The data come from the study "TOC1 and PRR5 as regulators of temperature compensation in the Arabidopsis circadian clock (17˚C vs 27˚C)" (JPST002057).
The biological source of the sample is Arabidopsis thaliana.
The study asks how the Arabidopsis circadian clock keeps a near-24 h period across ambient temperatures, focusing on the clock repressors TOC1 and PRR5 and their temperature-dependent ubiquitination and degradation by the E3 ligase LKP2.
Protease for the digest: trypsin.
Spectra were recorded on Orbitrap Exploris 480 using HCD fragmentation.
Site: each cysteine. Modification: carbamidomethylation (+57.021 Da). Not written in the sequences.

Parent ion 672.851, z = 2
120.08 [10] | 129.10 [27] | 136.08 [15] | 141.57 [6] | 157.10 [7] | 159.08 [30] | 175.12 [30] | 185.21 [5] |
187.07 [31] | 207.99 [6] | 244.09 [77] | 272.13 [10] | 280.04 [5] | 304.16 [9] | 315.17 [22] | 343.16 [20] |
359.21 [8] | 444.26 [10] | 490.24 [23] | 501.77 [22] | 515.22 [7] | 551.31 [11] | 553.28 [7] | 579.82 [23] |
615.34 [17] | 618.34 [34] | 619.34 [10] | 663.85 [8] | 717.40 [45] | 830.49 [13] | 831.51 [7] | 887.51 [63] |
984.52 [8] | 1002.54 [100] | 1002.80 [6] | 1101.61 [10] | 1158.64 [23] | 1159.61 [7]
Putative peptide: DAGVDGLVKWER
Confidence in the match: 0.99
Modifications: none
Formula: C59H93N17O19
Monoisotopic mass: 1343.6834 Da
Explained intensity: 88%
Bond coverage: 11 of 11
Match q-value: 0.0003
Peak labels:
internal-GV-CO: 129.10
internal-GV: 157.10
a2: 159.08
y1: 175.12
b2: 187.07
b3: 244.09
internal-GVD: 272.13
y2: 304.16
a4: 315.17
b4: 343.16
y7²⁺: 444.26
y3: 490.24
y8²⁺: 501.77
b6: 515.22
y9²⁺: 551.31
y10²⁺: 579.82
y11²⁺: 615.34
y4: 618.34
precursor-H2O²⁺: 663.85
y5: 717.40
y6: 830.49
y7: 887.51
y8-H2O: 984.52
y8: 1002.54
y9: 1101.61
y10: 1158.64